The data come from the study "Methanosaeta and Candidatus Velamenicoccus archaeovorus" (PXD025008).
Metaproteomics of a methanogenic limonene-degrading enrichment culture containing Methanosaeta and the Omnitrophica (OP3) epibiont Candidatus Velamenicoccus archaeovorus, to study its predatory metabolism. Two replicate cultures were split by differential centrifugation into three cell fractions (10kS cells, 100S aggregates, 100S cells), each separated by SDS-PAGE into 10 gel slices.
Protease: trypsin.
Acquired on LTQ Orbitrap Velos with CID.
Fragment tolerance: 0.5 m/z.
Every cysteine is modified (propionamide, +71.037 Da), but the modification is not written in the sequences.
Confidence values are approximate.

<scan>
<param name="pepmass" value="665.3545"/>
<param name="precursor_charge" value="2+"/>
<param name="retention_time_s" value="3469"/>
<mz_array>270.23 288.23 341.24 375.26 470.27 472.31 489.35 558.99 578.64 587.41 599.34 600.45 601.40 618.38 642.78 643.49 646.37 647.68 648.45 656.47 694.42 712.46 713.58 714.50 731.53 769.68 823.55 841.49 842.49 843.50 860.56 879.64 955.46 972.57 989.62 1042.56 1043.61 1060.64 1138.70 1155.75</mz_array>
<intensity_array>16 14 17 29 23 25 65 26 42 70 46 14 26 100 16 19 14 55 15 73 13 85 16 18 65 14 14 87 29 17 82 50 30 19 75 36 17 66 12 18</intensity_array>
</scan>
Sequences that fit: {"GVLAEELENSLR": "confident, 99%"}
PTMs: none
Calculated monoisotopic mass: 1328.6936 Da
Mass error: +0.6 ppm
Explained intensity: 79%
Cleavages seen: 10 of 11
Assigned peaks: 288.23 y2; 375.26 y3; 489.35 y4; 618.38 y5; 731.53 y6; 860.56 y7; 989.62 y8; 1060.64 y9; 587.41 y10++; 270.23 b3; 341.24 b4; 470.27 b5; 599.34 b6; 712.46 b7; 841.49 b8; 955.46 b9; 1042.56 b10; 1155.75 b11; 472.31 y4-NH3; 601.40 y5-NH3; 714.50 y6-NH3; 972.57 y8-NH3; 694.42 b7-H2O; 823.55 b8-H2O; 1138.70 b11-NH3; 656.47 precursor-H2O++; 600.45 b6 M+1; 713.58 b7 M+1